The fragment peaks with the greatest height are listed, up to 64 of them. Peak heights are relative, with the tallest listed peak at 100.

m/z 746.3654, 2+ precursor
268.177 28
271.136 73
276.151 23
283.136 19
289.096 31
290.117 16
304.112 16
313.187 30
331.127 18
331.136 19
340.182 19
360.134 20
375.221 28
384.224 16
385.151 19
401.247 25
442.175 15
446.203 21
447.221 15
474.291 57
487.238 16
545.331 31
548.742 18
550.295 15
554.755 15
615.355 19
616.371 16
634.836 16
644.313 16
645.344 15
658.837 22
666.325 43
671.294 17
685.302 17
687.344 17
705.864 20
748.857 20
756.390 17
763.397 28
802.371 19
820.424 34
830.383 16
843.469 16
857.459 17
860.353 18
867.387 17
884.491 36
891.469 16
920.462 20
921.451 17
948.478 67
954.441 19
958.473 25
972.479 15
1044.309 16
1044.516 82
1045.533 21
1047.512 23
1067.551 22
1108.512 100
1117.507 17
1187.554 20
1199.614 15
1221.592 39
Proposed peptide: AAQLC(cam)GAGM(ox)AAVVEK (0.99)
Chemical formula: C61H106N18O21S2
Monoisotopic mass: 1490.7221 Da
Precursor mass error: -3.9 ppm
Share of listed intensity explained: 49%
Backbone bonds with an ion: 11 of 14
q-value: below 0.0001
Taxon: Mus musculus
Neutral mass: 1490.716 Da
Stretches of unproven order: A1-Q3, E14-K15
Fragment assignments:
268.177 28 n/a
271.136 73 b(3)+
276.151 23 y(2)+
283.136 19 n/a
289.096 31 int(C(cam)GA)
290.117 16 int(M(ox)AA)
304.112 16 n/a
313.187 30 int(AQL)
331.127 18 n/a
331.136 19 n/a
340.182 19 n/a
360.134 20 n/a
375.221 28 y(3)+
384.224 16 b(4)+
385.151 19 n/a
401.247 25 n/a
442.175 15 n/a
446.203 21 n/a
447.221 15 n/a
474.291 57 y(4)+
487.238 16 n/a
545.331 31 y(5)+
548.742 18 n/a
550.295 15 n/a
554.755 15 y(11)++
615.355 19 n/a
616.371 16 y(6)+
634.836 16 n/a
644.313 16 n/a
645.344 15 n/a
658.837 22 n/a
666.325 43 y(13)-H2O++
671.294 17 n/a
685.302 17 n/a
687.344 17 n/a
705.864 20 n/a
748.857 20 n/a
756.390 17 n/a
763.397 28 y(7)+
802.371 19 n/a
820.424 34 y(8)+
830.383 16 n/a
843.469 16 n/a
857.459 17 n/a
860.353 18 n/a
867.387 17 n/a
884.491 36 n/a
891.469 16 y(9)+
920.462 20 n/a
921.451 17 n/a
948.478 67 y(10)+
954.441 19 b(11)-CH4SO+
958.473 25 n/a
972.479 15 n/a
1044.309 16 n/a
1044.516 82 y(11)-CH4SO+
1045.533 21 n/a
1047.512 23 n/a
1067.551 22 n/a
1108.512 100 y(11)+
1117.507 17 b(12)+
1187.554 20 n/a
1199.614 15 n/a
1221.592 39 y(12)+

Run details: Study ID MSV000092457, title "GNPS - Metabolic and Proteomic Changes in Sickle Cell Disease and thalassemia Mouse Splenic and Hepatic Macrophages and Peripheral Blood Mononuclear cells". Species: Mus musculus. Enzyme used for proteolysis: trypsin. Tandem mass spectra were obtained on timsTOF Pro 2.